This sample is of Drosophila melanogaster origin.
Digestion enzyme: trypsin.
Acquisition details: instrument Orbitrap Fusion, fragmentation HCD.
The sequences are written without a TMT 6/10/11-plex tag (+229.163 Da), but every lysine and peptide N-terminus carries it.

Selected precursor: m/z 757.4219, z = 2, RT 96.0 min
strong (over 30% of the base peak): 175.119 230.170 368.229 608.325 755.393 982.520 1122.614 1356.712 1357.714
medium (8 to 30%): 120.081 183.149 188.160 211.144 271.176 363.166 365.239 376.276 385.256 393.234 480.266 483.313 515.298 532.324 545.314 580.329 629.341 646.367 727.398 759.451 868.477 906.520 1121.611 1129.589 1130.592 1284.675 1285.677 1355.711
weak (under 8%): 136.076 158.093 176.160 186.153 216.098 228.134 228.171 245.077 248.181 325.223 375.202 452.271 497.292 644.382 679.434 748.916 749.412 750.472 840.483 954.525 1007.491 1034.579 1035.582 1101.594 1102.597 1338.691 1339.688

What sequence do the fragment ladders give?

Neutral mass 1512.829 Da (precursor m/z 757.4219, 2+).

y ions, from the C-terminus, starting at water plus a proton (19.018):
y1 175.119: +156.101 = R
y3 385.256: +210.137 = a gap consistent with L/I + P
y4 532.324: +147.068 = F
y5 646.367: +114.043 = N
y6 759.451: +113.084 = L/I
y7 906.520: +147.069 = F
y8 1034.579: +128.059 = Q
y9 1121.611: +87.032 = S
Step from the last y ion to MH+: 392.23 = Y with the terminal +229.16

In the b series, reading runs from the N-terminus and begins at a proton (1.007):
b1 393.234: +392.227 = Y with the terminal +229.16
b2 480.266: +87.032 = S
b3 608.325: +128.059 = Q
b4 755.393: +147.068 = F
b5 868.477: +113.084 = L/I
b6 982.520: +114.043 = N
b7 1129.589: +147.069 = F
Between the last b ion and the whole peptide (MH+ - H2O): 366.24 = a gap of unknown composition

Together the steps give YSQFLNF(210.137 Da)R, with each open stretch written as its mass. L is written for L/I.

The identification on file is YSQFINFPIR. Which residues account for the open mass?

The gap of 210.137 is PI, calculated 210.137.
Peptide mass: 1512.829 Da (calculated).

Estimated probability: 99%
Peak annotations:
120.081	imm. F
136.076	imm. Y
158.093	y1-NH3
175.119	y1
183.149	int. PI-CO
211.144	int. PI
216.098	int. SQ
228.134	int. IN
230.170	intact tag
271.176	y2-NH3
363.166	int. SQF
365.239	a1
368.229	y3-NH3
375.202	int. FIN
385.256	y3
393.234	b1
452.271	a2
480.266	b2
515.298	y4-NH3
532.324	y4
580.329	a3
608.325	b3
629.341	y5-NH3
646.367	y5
727.398	a4
748.916	precursor-NH3++
749.412	precursor-NH3++ isotope
755.393	b4
759.451	y6
840.483	a5
868.477	b5
906.520	y7
954.525	a6
982.520	b6
1034.579	y8
1035.582	y8 isotope
1101.594	a7
1102.597	a7 isotope
1121.611	y9
1122.614	y9 isotope
1129.589	b7
1130.592	b7 isotope